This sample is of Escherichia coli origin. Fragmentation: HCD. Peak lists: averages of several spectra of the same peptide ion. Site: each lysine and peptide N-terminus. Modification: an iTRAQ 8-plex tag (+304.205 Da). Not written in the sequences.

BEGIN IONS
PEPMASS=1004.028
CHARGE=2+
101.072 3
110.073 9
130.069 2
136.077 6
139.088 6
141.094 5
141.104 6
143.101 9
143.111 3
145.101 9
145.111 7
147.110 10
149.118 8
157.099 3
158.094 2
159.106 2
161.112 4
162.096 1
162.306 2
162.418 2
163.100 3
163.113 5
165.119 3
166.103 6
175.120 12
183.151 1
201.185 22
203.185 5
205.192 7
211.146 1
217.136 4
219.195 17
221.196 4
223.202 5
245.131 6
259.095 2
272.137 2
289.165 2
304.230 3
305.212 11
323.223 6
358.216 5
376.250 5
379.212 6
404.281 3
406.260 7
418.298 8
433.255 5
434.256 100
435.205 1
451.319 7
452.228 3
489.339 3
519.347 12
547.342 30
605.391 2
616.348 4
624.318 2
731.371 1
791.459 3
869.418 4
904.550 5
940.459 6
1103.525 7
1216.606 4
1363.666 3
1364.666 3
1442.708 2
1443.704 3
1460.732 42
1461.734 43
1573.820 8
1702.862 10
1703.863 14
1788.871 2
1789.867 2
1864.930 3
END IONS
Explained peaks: y(1) at 175.120 | y(3) at 289.165 | y(4) at 452.228 | y(6) at 624.318 | y(9) at 869.418 | y(9)²⁺ at 435.205 | y(10) at 940.459 | y(11) at 1103.525 | y(12) at 1216.606 | y(13) at 1363.666 | y(14) at 1460.732 | y(15) at 1573.820 | b(1) at 434.256 | b(2) at 547.342 | b(4) at 791.459 | b(5) at 904.550 | y(1)-NH3 at 158.094 | y(3)-NH3 at 272.137 | y(14)-H2O at 1442.708 | y(14)-NH3 at 1443.704 | a(1) at 406.260 | a(2) at 519.347 | internal IP-CO at 183.151 | internal IP at 211.146 | internal PF-CO at 217.136 | internal PF at 245.131 | internal IPF at 358.216 | immonium Y at 136.077 | intact tag at 305.212 | y(13) iso1 at 1364.666 | y(14) iso1 at 1461.734
Top hit: EIPFLYASSAATYGGR - 0.99
Modifications: only the fixed ones
Elemental formula: C85[13C]7H139N22[15N]O27
Calculated mass: 2006.0416 Da
Bonds covered: 11 of 15
Source protein: ADP-L-glycero-D-manno-heptose-6-epimerase (hldD, P67910)
Residues whose order the peaks leave open: S8-A10, A11-T12